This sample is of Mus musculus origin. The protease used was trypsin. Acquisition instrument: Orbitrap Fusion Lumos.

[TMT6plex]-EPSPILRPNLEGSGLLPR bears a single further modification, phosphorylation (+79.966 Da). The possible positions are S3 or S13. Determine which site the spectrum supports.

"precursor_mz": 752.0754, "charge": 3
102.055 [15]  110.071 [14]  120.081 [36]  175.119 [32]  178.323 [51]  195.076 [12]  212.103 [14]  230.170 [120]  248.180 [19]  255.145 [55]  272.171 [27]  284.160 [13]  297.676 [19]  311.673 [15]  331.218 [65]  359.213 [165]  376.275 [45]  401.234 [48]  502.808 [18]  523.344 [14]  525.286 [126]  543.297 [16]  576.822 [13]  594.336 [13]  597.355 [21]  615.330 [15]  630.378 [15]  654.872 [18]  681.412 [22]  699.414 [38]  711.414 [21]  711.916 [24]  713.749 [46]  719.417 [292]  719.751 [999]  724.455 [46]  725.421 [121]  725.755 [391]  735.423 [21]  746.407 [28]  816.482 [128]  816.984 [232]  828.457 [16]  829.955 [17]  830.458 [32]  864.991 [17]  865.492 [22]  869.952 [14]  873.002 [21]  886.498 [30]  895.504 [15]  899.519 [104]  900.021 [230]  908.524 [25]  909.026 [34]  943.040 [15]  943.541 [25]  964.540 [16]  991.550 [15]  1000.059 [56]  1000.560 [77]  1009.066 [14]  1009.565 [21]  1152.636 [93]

Modification at S3 explains y7+ at 699.414, y15++ at 816.482 and y11+ at 1152.636; modification at S13 does not. The answer is S3, corresponding to [TMT6plex]-EPS[Phospho]PILRPNLEGSGLLPR.

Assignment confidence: 99%
Assignments: precursor-H3PO4+++ (719.417); y15++ 13C (816.984); b1+ (359.213); y15++ (816.482); b3-H3PO4+ (525.286); intact tag (230.170); y17-H3PO4++ (899.519); y11+ (1152.636); a1+ (331.218); y2-NH3+ (255.145); y7+ (699.414); y1+ (175.119); b14-H3PO4++ 13C (830.458); b15-H3PO4++ (886.498); precursor-NH3+++ (746.407); y2+ (272.171); b16-H3PO4++ 13C (943.541); y13++ 13C (711.916); b5-H3PO4+ (735.423); y13++ (711.414); y12++ (654.872); b7-H3PO4++ (502.808); b14-H3PO4++ (829.955); y8+ (828.457); imm(E) (102.055); b16-H3PO4++ (943.040); y11++ (576.822)